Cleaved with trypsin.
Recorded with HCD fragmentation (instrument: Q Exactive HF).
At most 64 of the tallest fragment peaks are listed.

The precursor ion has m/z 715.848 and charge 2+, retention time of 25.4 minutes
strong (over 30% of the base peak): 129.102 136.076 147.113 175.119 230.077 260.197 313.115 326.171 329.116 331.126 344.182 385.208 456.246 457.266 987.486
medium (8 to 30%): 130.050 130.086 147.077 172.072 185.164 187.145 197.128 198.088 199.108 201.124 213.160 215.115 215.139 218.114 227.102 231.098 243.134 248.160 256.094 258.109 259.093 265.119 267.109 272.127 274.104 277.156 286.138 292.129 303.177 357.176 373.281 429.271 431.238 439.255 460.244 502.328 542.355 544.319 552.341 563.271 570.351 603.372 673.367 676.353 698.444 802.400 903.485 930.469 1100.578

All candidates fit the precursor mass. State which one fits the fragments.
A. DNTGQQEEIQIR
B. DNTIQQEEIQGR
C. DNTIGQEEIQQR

It's C: DNTIGQEEIQQR. Matched b and y ion counts: 4 for A, 5 for B and 11 for C.

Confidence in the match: 0.99
Identified fragments: 175.119 [y1]; 230.077 [b2]; 303.177 [y2]; 313.115 [b3-H2O]; 331.126 [b3]; 431.238 [y3]; 544.319 [y4]; 673.367 [y5]; 802.400 [y6]; 930.469 [y7]; 987.486 [y8]; 1100.578 [y9]